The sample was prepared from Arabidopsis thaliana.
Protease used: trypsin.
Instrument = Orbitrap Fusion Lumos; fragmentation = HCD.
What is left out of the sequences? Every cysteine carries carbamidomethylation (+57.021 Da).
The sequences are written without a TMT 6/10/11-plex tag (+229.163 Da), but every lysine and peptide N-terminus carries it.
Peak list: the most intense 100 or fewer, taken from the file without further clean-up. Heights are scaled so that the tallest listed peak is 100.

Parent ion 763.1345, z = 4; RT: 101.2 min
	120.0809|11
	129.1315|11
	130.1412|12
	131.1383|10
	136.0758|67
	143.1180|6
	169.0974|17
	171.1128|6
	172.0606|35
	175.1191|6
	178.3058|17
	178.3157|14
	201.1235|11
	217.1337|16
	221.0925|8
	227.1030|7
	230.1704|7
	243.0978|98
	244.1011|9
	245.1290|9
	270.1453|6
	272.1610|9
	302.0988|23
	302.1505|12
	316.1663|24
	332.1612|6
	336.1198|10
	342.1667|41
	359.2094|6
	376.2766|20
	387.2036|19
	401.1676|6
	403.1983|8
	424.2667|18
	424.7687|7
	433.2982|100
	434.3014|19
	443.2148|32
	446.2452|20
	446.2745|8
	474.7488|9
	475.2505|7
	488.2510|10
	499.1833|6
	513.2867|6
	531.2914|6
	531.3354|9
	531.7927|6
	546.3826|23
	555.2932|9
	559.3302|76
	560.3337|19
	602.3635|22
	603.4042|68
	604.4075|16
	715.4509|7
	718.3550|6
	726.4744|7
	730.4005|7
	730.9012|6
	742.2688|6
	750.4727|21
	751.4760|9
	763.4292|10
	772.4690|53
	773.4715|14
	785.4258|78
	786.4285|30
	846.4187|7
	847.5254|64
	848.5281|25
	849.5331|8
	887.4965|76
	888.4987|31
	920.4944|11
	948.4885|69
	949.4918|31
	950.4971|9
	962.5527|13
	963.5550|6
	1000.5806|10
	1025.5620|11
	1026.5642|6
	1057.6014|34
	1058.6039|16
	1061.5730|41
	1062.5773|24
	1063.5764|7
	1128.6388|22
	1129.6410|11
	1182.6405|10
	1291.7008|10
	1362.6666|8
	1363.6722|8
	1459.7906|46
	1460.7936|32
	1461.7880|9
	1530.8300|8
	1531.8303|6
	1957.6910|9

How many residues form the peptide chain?
24 residues.

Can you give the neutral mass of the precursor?
Neutral mass = 4 × (m/z − 1.00728) = 3048.509 Da.

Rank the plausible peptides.
#1 SEIPEYLN(deam)GEVAGDYGYDPFGLGK (confidence 0.99)

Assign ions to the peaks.
y(1) at 376.2766, y(2) at 433.2982, y(3) at 546.3826, y(4) at 603.4042, y(5) at 750.4727, y(6) at 847.5254, y(6)(2+) at 424.2667, y(7) at 962.5527, y(9) at 1182.6405, b(2) at 446.2452, b(3) at 559.3302, b(5) at 785.4258, b(6) at 948.4885, b(7) at 1061.5730, b(10) at 1362.6666, a(3) at 531.3354, a(6) at 920.4944, int(VA-28) at 143.1180, int(VA) at 171.1128, int(PF-28) at 217.1337, int(YG) at 221.0925, int(PE) at 227.1030, int(PF) at 245.1290, int(N(deam)GE) at 302.0988, int(PFG) at 302.1505, int(GDY) at 336.1198, int(N(deam)GEV) at 401.1676, int(DYGY) at 499.1833, imm F at 120.0809, imm Y at 136.0758, tag ion at 230.1704, tag reporter at 129.1315, tag reporter at 130.1412, tag reporter at 131.1383, y(6)(2+) isotope at 424.7687, y(2) isotope at 434.3014, b(3) isotope at 560.3337, y(4) isotope at 604.4075, y(5) isotope at 751.4760, b(5) isotope at 786.4285, y(6) isotope at 848.5281, y(6) 2nd isotope at 849.5331, b(6) isotope at 949.4918, b(6) 2nd isotope at 950.4971, y(7) isotope at 963.5550, b(7) isotope at 1062.5773, b(7) 2nd isotope at 1063.5764, b(10) isotope at 1363.6722

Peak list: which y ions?
y1, y2, y3, y4, y5, y6, y7 and y9.

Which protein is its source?
Chlorophyll a-b binding protein CP26, chloroplastic (LHCB5, Q9XF89), residues 79 to 102 (shared; other genes: 1).

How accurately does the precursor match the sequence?
Since the calculated m/z is 763.1325, the error works out to +2.6 ppm.

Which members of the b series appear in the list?
b2, b3, b5, b6, b7 and b10.